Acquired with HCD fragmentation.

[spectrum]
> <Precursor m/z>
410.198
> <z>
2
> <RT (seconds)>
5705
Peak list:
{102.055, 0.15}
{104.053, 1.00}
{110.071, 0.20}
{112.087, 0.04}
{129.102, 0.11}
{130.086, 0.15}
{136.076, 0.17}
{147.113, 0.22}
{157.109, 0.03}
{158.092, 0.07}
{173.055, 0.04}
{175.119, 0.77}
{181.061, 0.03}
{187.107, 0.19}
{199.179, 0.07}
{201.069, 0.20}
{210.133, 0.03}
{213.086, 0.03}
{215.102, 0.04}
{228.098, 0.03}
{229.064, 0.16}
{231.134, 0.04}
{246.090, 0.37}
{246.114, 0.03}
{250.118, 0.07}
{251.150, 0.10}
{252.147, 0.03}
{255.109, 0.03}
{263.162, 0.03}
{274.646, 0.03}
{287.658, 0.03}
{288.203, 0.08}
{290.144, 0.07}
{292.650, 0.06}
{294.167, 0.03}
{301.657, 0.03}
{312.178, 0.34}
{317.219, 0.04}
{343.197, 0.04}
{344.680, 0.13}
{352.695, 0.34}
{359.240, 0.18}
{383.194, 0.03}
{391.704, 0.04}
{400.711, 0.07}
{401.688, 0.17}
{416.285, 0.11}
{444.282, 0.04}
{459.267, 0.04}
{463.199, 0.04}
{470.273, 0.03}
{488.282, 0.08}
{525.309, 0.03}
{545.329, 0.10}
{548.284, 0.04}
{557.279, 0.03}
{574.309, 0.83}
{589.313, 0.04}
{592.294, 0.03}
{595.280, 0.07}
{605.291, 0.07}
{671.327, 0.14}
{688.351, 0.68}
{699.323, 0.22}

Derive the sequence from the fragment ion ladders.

Precursor m/z 410.198 at 2+ works out to 818.381 Da neutral mass.

y ions: C-terminus first, starting mass water plus a proton (19.018):
y1 175.119: +156.101 = R
y2 312.178: +137.059 = H
y4 574.309: +262.131 = maybe V + Y; order not shown
y5 688.351: +114.042 = N
MH+ - last y ion: 131.04 = M

That gives MN[gap 262.131]HR; these steps do not settle the rest.

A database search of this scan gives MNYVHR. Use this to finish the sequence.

- YV: calculated 262.132, observed 262.131
Peptide mass: 818.386 Da (calculated).

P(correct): 0.85
Annotation:
ion	m/z
y1	175.119
y2	312.178
y4	574.309
y4^2	287.658
y5	688.351
y5^2	344.680
b2	246.090
y1-H2O	157.109
y1-NH3	158.092
y2-H2O	294.167
y4-NH3	557.279
y5-NH3	671.327
b2-NH3	229.064
precursor-NH3^2	401.688
imm M	104.053
imm H	110.071
imm R-NH3	112.087
imm Y	136.076